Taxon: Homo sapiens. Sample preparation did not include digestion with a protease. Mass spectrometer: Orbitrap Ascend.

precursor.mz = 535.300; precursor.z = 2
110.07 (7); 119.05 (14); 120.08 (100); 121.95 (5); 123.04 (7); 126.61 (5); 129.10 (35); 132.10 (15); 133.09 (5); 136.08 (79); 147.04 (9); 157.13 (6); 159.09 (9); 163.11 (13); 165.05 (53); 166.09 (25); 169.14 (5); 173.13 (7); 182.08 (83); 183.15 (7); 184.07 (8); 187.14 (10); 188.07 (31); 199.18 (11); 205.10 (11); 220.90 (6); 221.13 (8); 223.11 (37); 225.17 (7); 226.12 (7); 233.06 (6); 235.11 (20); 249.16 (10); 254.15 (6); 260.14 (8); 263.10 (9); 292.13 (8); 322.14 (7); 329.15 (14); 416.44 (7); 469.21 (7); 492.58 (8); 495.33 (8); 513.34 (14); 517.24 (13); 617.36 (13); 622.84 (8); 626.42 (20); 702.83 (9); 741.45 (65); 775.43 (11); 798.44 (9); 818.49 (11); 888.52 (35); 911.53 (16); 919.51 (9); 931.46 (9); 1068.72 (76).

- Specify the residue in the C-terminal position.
  Tyrosine, written Y.

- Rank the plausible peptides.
  ASLKLLDFY - confident

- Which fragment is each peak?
  120.08,imm F
136.08,imm Y
182.08,y1
235.11,int(DF-CO)
254.15,b3-H2O
263.10,int(DF)
329.15,y2
495.33,b5-H2O
513.34,b5
626.42,b6
741.45,b7
798.44,y6
888.52,b8
911.53,y7

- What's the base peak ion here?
  m/z 120.08 is assigned as imm F, that is, the immonium ion of phenylalanine.

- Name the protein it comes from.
  Endoplasmic reticulum aminopeptidase 2 (ERAP2, Q6P179), residues 302 to 310.

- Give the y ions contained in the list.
  y1, y2, y6 and y7.